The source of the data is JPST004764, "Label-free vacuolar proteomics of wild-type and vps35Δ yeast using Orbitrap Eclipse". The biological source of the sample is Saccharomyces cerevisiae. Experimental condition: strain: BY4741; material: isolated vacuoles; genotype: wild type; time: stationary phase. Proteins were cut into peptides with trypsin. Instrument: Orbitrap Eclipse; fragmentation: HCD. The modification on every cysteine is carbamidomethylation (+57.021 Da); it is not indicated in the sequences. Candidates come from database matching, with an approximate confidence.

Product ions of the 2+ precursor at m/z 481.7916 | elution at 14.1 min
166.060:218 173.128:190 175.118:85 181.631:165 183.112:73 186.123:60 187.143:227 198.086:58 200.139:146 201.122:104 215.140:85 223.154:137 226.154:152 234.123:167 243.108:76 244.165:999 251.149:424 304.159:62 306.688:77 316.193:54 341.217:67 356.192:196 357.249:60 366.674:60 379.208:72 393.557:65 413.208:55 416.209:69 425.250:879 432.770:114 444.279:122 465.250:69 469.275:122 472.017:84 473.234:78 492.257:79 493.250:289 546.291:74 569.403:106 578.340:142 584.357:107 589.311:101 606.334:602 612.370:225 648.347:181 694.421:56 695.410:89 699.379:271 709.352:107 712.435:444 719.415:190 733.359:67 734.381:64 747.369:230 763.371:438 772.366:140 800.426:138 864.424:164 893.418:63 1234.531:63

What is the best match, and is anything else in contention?
IHQNLLPK (confidence 99%)

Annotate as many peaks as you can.
244.165: y(2)
357.249: y(3)
712.435: y(6)
425.250: y(7)++
251.149: b(2)
379.208: b(3)
493.250: b(4)
606.334: b(5)
719.415: b(6)
226.154: y(2)-H2O
695.410: y(6)-NH3
589.311: b(5)-NH3
223.154: a(2)
578.340: a(5)
243.108: internal QN
341.217: internal NLL
356.192: internal QNL
469.275: internal QNLL